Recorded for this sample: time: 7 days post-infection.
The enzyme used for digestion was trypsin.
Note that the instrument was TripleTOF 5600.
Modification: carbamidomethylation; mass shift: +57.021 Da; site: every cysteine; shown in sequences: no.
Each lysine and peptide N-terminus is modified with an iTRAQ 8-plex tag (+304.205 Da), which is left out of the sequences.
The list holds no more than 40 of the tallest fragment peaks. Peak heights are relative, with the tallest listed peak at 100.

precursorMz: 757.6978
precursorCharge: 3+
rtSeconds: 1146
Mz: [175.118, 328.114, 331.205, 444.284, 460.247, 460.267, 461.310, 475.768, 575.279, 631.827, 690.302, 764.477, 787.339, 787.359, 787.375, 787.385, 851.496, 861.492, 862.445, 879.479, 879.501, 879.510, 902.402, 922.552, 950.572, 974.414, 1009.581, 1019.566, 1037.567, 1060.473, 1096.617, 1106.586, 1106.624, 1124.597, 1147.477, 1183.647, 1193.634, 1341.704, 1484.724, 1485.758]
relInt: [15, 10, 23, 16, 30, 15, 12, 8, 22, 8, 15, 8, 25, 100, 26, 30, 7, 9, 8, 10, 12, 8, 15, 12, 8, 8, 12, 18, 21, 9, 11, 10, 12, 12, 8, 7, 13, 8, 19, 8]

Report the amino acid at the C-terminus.
Arginine, symbol R.

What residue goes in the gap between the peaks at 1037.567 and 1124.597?
The match is serine (S): gap 87.030, residue mass 87.032.

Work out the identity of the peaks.
175.12 y(1), 331.21 y(3), 460.25 y(4), 575.28 y(5), 690.30 y(6), 787.36 y(7), 902.40 y(8), 1060.47 y(10), 1147.48 y(11), 461.31 b(1), 879.50 b(5), 475.77 b(6)++, 1037.57 b(7), 1124.60 b(8), 1484.72 b(12), 861.49 b(5)-H2O, 1019.57 b(7)-H2O, 1106.59 b(8)-H2O, 1193.63 b(9)-H2O, 851.50 a(5), 328.11 internal DPD

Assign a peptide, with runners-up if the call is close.
RPSFSASSSSADPDDEGVR
Probability: 99%

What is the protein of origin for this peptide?
Leucine carboxyl methyltransferase 1 (LCMT1, A0ABI7YAL4), residues 7 to 25.

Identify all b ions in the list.
b1, b5, b6, b7, b8 and b12.

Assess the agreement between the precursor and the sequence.
A theoretical m/z of 757.6979 puts the error at -0.1 ppm.

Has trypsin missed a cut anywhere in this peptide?
It has none.